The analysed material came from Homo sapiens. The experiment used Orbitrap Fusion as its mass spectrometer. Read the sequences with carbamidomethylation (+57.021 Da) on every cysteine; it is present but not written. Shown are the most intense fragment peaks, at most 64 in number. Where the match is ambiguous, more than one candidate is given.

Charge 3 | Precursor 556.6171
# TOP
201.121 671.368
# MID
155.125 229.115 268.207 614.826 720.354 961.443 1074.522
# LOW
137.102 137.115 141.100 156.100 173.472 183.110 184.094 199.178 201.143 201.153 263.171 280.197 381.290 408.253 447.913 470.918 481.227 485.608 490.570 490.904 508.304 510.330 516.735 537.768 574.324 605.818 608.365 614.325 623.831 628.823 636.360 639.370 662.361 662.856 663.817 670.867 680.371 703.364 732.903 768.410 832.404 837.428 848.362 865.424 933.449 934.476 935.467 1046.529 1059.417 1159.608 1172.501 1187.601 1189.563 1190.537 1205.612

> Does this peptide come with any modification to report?
Yes. Mods: a heavy SILAC label on R4, phosphorylation on S7 and a heavy SILAC label on K13.

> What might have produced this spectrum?
DIIR(+10)QPS(ph)EEEIIK(+8)
Estimated probability: 99%

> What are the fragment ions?
155.13 (y1 +K(+8)) | 268.21 (y2 +I) | 381.29 (y3 +I) | 510.33 (y4 +E) | 639.37 (y5 +E) | 768.41 (y6 +E) | 516.74 (y8^2+ +PS(ph)) | 663.82 (y10^2+ +R(+10)Q) | 720.35 (y11^2+ +I) | 229.12 (b2 +DI) | 508.30 (b4 +IR(+10)) | 636.36 (b5 +Q) | 137.12 (y1-H2O) | 837.43 (y7-H3PO4) | 934.48 (y8-H3PO4) | 614.83 (y10-H3PO4^2+) | 671.37 (y11-H3PO4^2+) | 1189.56 (b10-H3PO4) | 201.12 (a2) | 608.37 (a5) | 280.20 (int(IR(+10))) | 408.25 (int(IR(+10)Q)) | 935.47 (y8-H3PO4 isotope)

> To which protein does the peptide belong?
Astrocytic phosphoprotein PEA-15 (PEA15, Q15121), residues 110 to 122.

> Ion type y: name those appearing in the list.
y1, y2, y3, y4, y5, y6, y8, y10 and y11.

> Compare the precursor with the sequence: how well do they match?
The calculated m/z is 556.6172, so the error is -0.2 ppm.